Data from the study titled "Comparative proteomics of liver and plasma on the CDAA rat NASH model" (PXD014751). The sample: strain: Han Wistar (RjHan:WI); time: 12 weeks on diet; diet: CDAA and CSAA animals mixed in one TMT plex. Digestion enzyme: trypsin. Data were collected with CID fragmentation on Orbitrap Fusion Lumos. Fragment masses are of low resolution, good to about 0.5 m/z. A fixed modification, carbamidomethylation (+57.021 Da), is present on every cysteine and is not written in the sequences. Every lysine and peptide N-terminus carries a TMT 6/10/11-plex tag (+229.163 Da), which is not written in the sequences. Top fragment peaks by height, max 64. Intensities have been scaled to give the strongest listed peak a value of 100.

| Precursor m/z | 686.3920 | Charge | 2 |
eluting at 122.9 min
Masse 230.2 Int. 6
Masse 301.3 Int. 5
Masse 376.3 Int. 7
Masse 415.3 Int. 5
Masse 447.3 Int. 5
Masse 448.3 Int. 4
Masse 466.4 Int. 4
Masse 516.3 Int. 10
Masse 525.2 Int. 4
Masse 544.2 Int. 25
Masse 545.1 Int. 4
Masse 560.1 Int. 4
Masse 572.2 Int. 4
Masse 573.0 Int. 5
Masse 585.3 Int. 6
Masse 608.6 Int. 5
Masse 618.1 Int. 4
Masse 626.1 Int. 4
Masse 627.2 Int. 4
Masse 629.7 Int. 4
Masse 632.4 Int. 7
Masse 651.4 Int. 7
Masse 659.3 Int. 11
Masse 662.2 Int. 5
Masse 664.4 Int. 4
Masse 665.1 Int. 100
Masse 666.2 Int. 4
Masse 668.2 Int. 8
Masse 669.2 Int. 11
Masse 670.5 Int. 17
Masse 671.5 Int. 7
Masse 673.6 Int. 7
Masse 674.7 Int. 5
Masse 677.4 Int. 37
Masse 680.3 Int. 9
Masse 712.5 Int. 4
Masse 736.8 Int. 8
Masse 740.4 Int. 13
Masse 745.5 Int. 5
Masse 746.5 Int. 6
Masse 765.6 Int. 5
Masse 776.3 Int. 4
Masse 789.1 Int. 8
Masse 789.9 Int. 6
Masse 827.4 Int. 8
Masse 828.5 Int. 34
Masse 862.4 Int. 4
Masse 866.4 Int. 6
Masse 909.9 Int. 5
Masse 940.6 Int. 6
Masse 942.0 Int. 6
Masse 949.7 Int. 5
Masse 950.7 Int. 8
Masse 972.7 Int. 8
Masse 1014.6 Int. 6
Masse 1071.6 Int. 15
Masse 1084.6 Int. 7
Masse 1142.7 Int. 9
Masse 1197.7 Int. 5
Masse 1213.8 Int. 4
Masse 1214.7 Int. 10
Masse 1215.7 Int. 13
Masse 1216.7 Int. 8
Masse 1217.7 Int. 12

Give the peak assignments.
| m/z | ion |
|---|---|
| 301.3 | b1 |
| 516.3 | a4 |
| 544.2 | b4 |
| 545.1 | b4 iso1 |
| 632.4 | y6 |
| 677.4 | p-H2O^2 |
| 740.4 | b6 |
| 827.4 | b7 |
| 828.5 | y8 |
| 940.6 | b8 |
| 1014.6 | y10 |
| 1071.6 | y11 |
| 1084.6 | b10 |
| 1197.7 | b11 |

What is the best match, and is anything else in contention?
AGGEPVSLGSLR - almost certain, 99%

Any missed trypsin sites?
The peptide contains none.

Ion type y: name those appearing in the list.
y6, y8, y10 and y11.